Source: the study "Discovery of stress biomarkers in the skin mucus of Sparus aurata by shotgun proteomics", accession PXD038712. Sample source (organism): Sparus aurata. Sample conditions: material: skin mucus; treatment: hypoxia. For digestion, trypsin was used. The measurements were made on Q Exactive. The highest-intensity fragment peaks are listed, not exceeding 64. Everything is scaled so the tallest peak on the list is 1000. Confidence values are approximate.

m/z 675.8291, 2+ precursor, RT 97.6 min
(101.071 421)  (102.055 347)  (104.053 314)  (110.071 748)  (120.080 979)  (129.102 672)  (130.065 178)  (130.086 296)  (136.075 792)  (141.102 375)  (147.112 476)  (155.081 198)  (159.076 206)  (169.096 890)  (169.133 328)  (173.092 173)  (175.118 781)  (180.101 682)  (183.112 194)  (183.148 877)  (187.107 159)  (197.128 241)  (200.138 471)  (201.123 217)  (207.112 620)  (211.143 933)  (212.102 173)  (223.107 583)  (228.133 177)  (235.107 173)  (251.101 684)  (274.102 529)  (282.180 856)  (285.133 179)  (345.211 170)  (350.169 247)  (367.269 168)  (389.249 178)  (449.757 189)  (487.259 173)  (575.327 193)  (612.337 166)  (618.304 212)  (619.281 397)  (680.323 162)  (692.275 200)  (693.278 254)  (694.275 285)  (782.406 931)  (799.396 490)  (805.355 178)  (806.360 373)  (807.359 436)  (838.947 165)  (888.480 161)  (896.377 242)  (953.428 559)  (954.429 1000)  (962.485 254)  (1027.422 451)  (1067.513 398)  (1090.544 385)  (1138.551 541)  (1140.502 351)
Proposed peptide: LPLMEC[+57.0215]VEMTK
Estimated confidence: 0.99
Could also be: n/a
Chemical formula: C57H99N13O18S3; Backbone bonds with an ion: 5 of 10; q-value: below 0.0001; Source protein: ATP-dependent 6-phosphofructokinase (PFKL, A0A671Z490); Residues: 348-358; Observed mass: 1349.644 Da; Stretches of unproven order: E5-T10
Identified fragments:
(101.071 421)[none]  (102.055 347)[Imm-E]  (104.053 314)[Imm-M]  (110.071 748)[none]  (120.080 979)[none]  (129.102 672)[y1-H2O]  (130.065 178)[none]  (130.086 296)[y1-NH3]  (136.075 792)[none]  (141.102 375)[none]  (147.112 476)[y1]  (155.081 198)[none]  (159.076 206)[none]  (169.096 890)[none]  (169.133 328)[none]  (173.092 173)[none]  (175.118 781)[none]  (180.101 682)[none]  (183.112 194)[none]  (183.148 877)[a2]  (187.107 159)[none]  (197.128 241)[none]  (200.138 471)[none]  (201.123 217)[none]  (207.112 620)[none]  (211.143 933)[b2]  (212.102 173)[none]  (223.107 583)[none]  (228.133 177)[none]  (235.107 173)[none]  (251.101 684)[none]  (274.102 529)[none]  (282.180 856)[none]  (285.133 179)[none]  (345.211 170)[none]  (350.169 247)[none]  (367.269 168)[none]  (389.249 178)[none]  (449.757 189)[none]  (487.259 173)[none]  (575.327 193)[none]  (612.337 166)[none]  (618.304 212)[none]  (619.281 397)[y10(2+)]  (680.323 162)[none]  (692.275 200)[none]  (693.278 254)[none]  (694.275 285)[none]  (782.406 931)[none]  (799.396 490)[none]  (805.355 178)[none]  (806.360 373)[none]  (807.359 436)[none]  (838.947 165)[none]  (888.480 161)[none]  (896.377 242)[y7]  (953.428 559)[none]  (954.429 1000)[b8-H2O]  (962.485 254)[none]  (1027.422 451)[y8]  (1067.513 398)[none]  (1090.544 385)[none]  (1138.551 541)[none]  (1140.502 351)[y9]